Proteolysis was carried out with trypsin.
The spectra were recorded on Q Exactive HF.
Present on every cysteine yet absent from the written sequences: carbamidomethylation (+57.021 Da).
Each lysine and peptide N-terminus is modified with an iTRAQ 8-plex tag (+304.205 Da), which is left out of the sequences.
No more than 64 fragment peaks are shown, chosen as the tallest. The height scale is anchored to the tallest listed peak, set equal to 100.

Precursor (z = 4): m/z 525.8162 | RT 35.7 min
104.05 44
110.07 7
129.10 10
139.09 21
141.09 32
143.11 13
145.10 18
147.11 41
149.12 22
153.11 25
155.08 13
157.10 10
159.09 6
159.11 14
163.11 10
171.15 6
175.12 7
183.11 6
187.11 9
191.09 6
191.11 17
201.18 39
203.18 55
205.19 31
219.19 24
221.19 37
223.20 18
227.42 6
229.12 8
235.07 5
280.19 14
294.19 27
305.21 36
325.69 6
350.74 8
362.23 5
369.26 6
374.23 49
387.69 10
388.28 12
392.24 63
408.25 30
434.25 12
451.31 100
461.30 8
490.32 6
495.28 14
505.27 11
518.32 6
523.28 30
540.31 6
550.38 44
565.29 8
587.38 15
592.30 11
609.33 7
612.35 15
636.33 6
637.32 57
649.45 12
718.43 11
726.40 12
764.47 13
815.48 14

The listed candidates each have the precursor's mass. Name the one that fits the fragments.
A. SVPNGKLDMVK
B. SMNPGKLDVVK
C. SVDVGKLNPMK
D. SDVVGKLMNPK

B, SMNPGKLDVVK.

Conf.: 99%
Assignments: 451.31 (y_1+ +K), 550.38 (y_2+ +V), 649.45 (y_3+ +V), 764.47 (y_4+ +D), 392.24 (b_1+ +S), 523.28 (b_2+ +M), 637.32 (b_3+ +N), 612.35 (b_6++ +PGK), 726.40 (b_8++ +LD), 374.23 (y_4-NH3++), 505.27 (b_2-H2O+), 495.28 (a_2+), 609.33 (a_3+), 587.38 (PGK internal), 718.43 (GKLD internal), 815.48 (PGKLD internal), 104.05 (imm M), 305.21 (tag ion)